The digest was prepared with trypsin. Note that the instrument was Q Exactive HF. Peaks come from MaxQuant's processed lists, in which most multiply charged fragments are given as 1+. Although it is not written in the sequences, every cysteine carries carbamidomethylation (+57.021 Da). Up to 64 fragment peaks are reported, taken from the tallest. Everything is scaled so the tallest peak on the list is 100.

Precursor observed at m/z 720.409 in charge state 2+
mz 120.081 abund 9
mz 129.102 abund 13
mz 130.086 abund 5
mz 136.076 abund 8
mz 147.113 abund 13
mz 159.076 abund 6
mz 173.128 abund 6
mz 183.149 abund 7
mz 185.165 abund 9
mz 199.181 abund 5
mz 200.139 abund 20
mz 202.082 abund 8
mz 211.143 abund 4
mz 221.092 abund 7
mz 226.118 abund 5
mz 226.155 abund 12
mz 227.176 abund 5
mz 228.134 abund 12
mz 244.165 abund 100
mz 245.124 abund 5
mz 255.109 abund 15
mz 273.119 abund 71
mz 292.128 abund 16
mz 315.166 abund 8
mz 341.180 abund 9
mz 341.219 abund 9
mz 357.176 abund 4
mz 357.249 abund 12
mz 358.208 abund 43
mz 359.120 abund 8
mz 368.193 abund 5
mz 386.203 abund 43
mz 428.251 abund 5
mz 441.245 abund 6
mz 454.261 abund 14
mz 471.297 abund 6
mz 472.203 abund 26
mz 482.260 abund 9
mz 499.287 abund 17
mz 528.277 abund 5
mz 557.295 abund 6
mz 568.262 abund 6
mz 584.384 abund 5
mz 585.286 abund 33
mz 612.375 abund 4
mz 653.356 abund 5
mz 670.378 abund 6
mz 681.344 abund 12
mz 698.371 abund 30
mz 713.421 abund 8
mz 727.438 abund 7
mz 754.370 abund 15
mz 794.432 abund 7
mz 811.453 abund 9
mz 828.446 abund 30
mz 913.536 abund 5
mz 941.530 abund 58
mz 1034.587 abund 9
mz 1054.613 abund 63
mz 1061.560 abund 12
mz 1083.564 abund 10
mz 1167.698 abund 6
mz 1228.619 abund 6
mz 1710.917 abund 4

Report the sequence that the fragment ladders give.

A precursor at m/z 720.409 with charge 2+ means a neutral mass of 1438.803 Da.

For the y series, read from the C-terminus and start from water plus a proton (19.018):
y1 147.113: +128.095 = K
y2 244.165: +97.052 = P
y3 357.249: +113.084 = L/I
y ion 713.421: +356.172 = an open gap
y ion 828.446: +115.025 = D
y ion 941.530: +113.084 = L/I
y ion 1054.613: +113.083 = L/I
y ion 1167.698: +113.085 = L/I
The gap from the last y ion to the whole peptide (MH+) is 272.11, which corresponds to an open gap

b ions: N-terminus first, starting mass one proton (1.007):
b2 159.076: +158.069 = a gap that may be A + S, or G + T (this step gives no order)
b3 273.119: +114.043 = N
b4 386.203: +113.084 = L/I
b5 499.287: +113.084 = L/I
b6 612.375: +113.088 = L/I
b ion 1083.564: +471.189 = an open gap
Remaining mass between the last b ion and MH+ - H2O: 338.24 = an open gap

These steps get as far as [158.069 Da]NLLLD[356.172 Da]LPK, leaving the gaps open. Leu and Ile weigh the same, so both are written L.

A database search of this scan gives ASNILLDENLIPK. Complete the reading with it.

158.069 = AS (calculated 158.069)
356.172 = ENL (calculated 356.170)
The peptide's calculated mass is 1438.803 Da.

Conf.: 0.99
Ion assignments:
  129.102 y1-H2O
  130.086 y1-NH3
  147.113 y1
  159.076 b2
  183.149 int IP-CO
  199.181 int IL-CO
  200.139 int NI-CO
  202.082 int SN
  211.143 int IP
  226.155 y2-H2O
  227.176 int IL
  228.134 int NI
  244.165 y2
  245.124 a3
  255.109 b3-H2O
  273.119 b3
  315.166 int SNI
  341.219 int NIL
  357.176 int ENL
  357.249 y3
  358.208 a4
  359.120 int DEN
  368.193 b4-H2O
  386.203 b4
  428.251 int SNIL
  472.203 int LDEN
  482.260 b5-NH3
  499.287 b5
  612.375 b6
  713.421 y6
  828.446 y7
  941.530 y8
  1054.613 y9
  1083.564 b10
  1167.698 y10